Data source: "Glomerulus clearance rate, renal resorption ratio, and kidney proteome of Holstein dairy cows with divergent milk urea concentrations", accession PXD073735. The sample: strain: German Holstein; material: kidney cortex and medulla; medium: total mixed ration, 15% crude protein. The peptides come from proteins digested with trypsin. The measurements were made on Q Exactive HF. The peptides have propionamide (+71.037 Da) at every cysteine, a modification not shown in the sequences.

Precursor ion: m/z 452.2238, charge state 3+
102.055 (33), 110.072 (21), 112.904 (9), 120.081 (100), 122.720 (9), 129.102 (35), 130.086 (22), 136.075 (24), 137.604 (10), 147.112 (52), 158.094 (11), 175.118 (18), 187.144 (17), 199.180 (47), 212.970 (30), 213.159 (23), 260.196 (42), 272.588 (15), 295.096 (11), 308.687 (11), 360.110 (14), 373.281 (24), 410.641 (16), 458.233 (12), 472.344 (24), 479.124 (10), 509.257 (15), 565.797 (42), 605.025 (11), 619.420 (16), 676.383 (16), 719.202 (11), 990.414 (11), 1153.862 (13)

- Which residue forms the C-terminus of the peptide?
  It is lysine (K).

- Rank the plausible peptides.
  TDM(+15.99)ENEFVIIK
Confidence: secure

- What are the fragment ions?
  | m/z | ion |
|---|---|
| 120.081 | imm. F |
| 147.112 | y1 |
| 260.196 | y2 |
| 129.102 | y1-H2O |
| 102.055 | imm. E |
| 472.344 | y4 |
| 373.281 | y3 |
| 130.086 | y1-NH3 |
| 187.144 | y3^2+ |
| 619.420 | y5 |

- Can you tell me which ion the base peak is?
  m/z 120.081 = imm. F; the immonium ion of phenylalanine.

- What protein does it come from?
  Keratin, type II cytoskeletal 8 (KRT8, P05786), residues 194 to 204 (other genes whose proteins hold it: 1).

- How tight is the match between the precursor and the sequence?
  The m/z should be 452.2235 in theory, so the error is +0.7 ppm.

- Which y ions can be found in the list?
  y1, y2, y3, y4 and y5.